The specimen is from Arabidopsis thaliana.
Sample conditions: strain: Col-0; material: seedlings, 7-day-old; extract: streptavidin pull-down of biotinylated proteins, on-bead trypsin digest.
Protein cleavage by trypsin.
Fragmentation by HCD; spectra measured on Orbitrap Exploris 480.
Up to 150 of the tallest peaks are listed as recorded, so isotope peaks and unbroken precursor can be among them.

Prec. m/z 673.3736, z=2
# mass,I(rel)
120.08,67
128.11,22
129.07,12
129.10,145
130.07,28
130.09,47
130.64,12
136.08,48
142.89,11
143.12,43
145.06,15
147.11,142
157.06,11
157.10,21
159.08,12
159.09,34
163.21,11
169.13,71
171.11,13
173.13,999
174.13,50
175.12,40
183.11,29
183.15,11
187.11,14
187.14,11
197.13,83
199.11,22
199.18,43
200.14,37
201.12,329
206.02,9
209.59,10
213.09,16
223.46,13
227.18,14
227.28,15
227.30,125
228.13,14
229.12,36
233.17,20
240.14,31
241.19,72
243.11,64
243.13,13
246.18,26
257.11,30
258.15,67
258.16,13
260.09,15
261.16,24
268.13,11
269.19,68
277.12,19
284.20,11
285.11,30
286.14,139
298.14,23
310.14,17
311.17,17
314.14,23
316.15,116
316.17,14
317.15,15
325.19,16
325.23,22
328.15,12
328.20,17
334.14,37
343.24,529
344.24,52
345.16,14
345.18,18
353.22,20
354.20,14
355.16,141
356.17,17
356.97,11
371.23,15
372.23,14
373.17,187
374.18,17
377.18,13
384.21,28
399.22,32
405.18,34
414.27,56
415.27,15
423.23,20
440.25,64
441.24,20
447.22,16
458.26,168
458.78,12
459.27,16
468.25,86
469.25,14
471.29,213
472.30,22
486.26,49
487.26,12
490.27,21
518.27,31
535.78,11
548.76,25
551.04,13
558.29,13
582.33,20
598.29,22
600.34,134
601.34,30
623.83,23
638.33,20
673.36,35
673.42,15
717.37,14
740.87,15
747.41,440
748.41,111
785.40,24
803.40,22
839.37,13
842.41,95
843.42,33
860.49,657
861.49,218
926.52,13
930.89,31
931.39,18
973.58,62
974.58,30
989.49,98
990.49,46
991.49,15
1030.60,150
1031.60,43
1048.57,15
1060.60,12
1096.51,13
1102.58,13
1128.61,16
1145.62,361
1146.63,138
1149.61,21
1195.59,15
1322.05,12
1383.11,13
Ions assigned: 147.11 = y1 +K, 246.18 = y2 +V, 343.24 = y3 +P, 414.27 = y4 +A, 471.29 = y5 +G, 600.34 = y6 +E, 747.41 = y7 +F, 860.49 = y8 +I, 973.58 = y9 +I, 1030.60 = y10 +G, 1145.62 = y11 +D, 201.12 = b2 +SL, 316.15 = b3 +D, 373.17 = b4 +G, 486.26 = b5 +I, 129.10 = y1-18, 130.09 = y1-17, 325.23 = y3-18, 582.33 = y6-18, 183.11 = b2-18, 298.14 = b3-18, 355.16 = b4-18, 468.25 = b5-18, 173.13 = a2, 345.18 = a4, 458.26 = a5, 129.07 = int(GA), 143.12 = int(GI-28), 169.13 = int(PV-28), 171.11 = int(GI), 197.13 = int(PV), 199.18 = int(II-28), 227.18 = int(II), 229.12 = int(LD), 233.17 = int(IF-28), 261.16 = int(IF), 277.12 = int(FE), 284.20 = int(GII), 286.14 = int(LDG), 325.19 = int(GAPV), 334.14 = int(FEG), 399.22 = int(LDGI), 405.18 = int(FEGA), 447.22 = int(IFEG), 120.08 = imm(F), 174.13 = a2 M+1, 317.15 = b3 M+1, 344.24 = y3 M+1, 356.17 = b4-18 M+1, 374.18 = b4 M+1, 415.27 = y4 M+1, 459.27 = a5 M+1, 469.25 = b5-18 M+1, 472.30 = y5 M+1, 487.26 = b5 M+1, 601.34 = y6 M+1, 748.41 = y7 M+1, 861.49 = y8 M+1, 974.58 = y9 M+1, 1031.60 = y10 M+1, 1146.63 = y11 M+1
Candidate: SLDGIIFEGAPVK (prob. 0.99)
Calculated monoisotopic mass: 1344.7289 Da
Error: +2.8 ppm
Explained intensity: 76%
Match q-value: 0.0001
Measured neutral mass: 1344.733 Da
Cleavage: one end was not made by the enzyme